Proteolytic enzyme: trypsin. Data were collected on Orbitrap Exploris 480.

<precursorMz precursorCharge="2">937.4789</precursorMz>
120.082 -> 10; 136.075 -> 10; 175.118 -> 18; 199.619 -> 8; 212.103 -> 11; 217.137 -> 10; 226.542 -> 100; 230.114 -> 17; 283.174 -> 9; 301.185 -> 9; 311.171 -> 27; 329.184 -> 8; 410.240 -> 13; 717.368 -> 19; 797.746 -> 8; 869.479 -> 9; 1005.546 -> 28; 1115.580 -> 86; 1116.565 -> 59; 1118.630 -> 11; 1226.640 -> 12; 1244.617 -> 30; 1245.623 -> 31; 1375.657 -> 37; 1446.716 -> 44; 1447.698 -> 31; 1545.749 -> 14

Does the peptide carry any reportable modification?
Nope.

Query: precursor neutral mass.
It comes to 1872.943 Da, via (m/z − 1.00728) × 2.

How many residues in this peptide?
Residue count: 17.

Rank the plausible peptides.
1) AASVVAMEPSTLWQLDR: 0.99

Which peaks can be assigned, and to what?
175.118  y1
212.103  b3-H2O
230.114  b3
301.185  a4
311.171  b4-H2O
329.184  b4
410.240  b5-H2O
717.368  y5
1115.580  y9
1226.640  y10-H2O
1244.617  y10
1245.623  y10+i
1375.657  y11
1446.716  y12
1545.749  y13

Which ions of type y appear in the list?
y1, y5, y9, y10, y11, y12 and y13.

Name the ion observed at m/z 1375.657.
At m/z 1375.657: y11, corresponding to the last 11 residues (MEPSTLWQLDR), charge 1+.

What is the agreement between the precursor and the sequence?
The m/z calculates to 937.4775, so the error is +1.5 ppm.

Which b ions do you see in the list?
b3 and b4.